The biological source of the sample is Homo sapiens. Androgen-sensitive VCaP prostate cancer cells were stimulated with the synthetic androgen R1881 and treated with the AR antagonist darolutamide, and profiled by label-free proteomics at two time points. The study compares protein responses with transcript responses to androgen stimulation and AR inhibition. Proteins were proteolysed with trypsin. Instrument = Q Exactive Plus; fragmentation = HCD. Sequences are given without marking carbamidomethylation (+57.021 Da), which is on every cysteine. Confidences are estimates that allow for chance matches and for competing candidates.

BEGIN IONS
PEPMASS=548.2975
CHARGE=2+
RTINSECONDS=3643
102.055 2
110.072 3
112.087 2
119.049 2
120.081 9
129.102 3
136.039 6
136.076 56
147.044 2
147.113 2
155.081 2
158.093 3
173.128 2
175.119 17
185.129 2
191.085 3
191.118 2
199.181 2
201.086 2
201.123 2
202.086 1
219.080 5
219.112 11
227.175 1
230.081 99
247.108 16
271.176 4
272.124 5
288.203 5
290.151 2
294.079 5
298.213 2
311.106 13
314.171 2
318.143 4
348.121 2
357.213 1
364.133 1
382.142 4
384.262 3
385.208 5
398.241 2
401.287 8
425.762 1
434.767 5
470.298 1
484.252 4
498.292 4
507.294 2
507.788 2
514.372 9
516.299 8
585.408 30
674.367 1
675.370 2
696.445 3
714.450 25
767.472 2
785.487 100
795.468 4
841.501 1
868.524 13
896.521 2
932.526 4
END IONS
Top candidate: YM[Oxidation]AEALLLR (firm)
Mods: oxidation on M2; Molecular formula: C49H82N12O14S; Calculated mass: 1094.5794 Da; Error: +0.9 ppm; Share of listed intensity explained: 66%; Cleavages seen: 8 of 8; Protein match: Mitochondrial import receptor subunit TOM70 (TOMM70, O94826); Position in protein: 327-335; Taxon: Homo sapiens
Interpreted peaks:
785.487 → y7
136.076 → Y immonium
585.408 → y5
714.450 → y6
175.119 → y1
247.108 → b2-64
311.106 → b2
868.524 → y8-64
514.372 → y4
516.299 → prec-64^2+
401.287 → y3
385.208 → internal AEAL
219.080 → internal M[Oxidation]A
272.124 → internal AEA
288.203 → y2
382.142 → b3
318.143 → b3-64
271.176 → y2-17
932.526 → y8
384.262 → y3-17
191.085 → internal M[Oxidation]A-28
696.445 → y6-18
158.093 → y1-17
767.472 → y7-18
348.121 → internal M[Oxidation]AE
201.086 → internal AE
298.213 → internal ALL
314.171 → internal EAL
102.055 → E immonium
112.087 → R-17 immonium
185.129 → internal AL
199.181 → internal LL-28
227.175 → internal LL
364.133 → b3-18